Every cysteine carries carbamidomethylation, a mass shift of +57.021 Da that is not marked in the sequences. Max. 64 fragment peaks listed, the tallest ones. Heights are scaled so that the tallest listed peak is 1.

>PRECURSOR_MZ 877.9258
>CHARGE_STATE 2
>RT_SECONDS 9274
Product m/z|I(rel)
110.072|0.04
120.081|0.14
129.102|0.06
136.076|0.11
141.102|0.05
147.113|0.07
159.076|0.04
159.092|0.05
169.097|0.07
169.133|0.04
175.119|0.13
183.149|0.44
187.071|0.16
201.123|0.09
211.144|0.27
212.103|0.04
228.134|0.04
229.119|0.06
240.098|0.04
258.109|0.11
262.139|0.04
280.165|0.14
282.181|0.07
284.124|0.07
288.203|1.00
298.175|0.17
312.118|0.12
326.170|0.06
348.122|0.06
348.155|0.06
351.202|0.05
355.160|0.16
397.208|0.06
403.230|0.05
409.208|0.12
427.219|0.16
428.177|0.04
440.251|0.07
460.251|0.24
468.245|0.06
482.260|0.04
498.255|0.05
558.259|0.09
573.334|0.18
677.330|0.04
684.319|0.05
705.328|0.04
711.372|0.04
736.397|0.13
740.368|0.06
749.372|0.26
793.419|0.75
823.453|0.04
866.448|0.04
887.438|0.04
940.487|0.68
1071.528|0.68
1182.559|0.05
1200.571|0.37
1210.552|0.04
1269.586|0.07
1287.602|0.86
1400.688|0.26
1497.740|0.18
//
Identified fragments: 175.119 -> y1 +R | 288.203 -> y2 +L | 403.230 -> y3 +D | 460.251 -> y4 +G | 573.334 -> y5 +I | 736.397 -> y6 +Y | 793.419 -> y7 +G | 940.487 -> y8 +F | 1071.528 -> y9 +M | 1200.571 -> y10 +E | 1287.602 -> y11 +S | 1400.688 -> y12 +L | 1497.740 -> y13 +P | 749.372 -> y13++ | 187.071 -> b2 +AD | 258.109 -> b3 +A | 355.160 -> b4 +P | 468.245 -> b5 +L | 684.319 -> b7 +SE | 1182.559 -> y10-H2O | 1269.586 -> y11-H2O | 740.368 -> y13-H2O++ | 240.098 -> b3-H2O | 159.076 -> a2 | 440.251 -> a5 | 141.102 -> internal-AP-CO | 169.097 -> internal-AP | 183.149 -> internal-PL-CO | 201.123 -> internal-LS | 211.144 -> internal-PL | 229.119 -> internal-DL | 280.165 -> internal-PLS-H2O | 282.181 -> internal-APL | 284.124 -> internal-DAP | 298.175 -> internal-PLS | 348.122 -> internal-SEM | 397.208 -> internal-DAPL | 427.219 -> internal-PLSE | 558.259 -> internal-PLSEM | 705.328 -> internal-PLSEMF | 120.081 -> imm F | 136.076 -> imm Y
Call: ADAPLSEMFGYIGDLR
Confidence in the match: 0.99
Elemental formula: C78H119N19O25S
Monoisotopic mass: 1753.8345 Da
Precursor mass error: +1.4 ppm
Backbone bonds with an ion: 14 of 15
Measured neutral mass: 1753.837 Da
Order not shown by the fragments: A1-D2

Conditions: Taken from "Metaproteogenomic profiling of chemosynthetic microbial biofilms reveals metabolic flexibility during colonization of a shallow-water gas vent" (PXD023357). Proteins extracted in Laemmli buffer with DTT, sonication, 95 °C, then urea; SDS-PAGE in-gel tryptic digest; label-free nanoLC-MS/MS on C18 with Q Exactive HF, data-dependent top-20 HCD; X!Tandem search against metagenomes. Recorded for this sample: organism: microbial mat metagenome (Epsilon- and Gammaproteobacteria); material: filamentous microbial biofilm; setting: shallow-water marine gas vent, about 3 m depth; extract: total protein, Laemmli buffer and urea, in-gel trypsin digest; method: label-free nanoLC-MS/MS, C18, Q Exactive HF, data-dependent acquisition. Digestion of the proteins employed trypsin.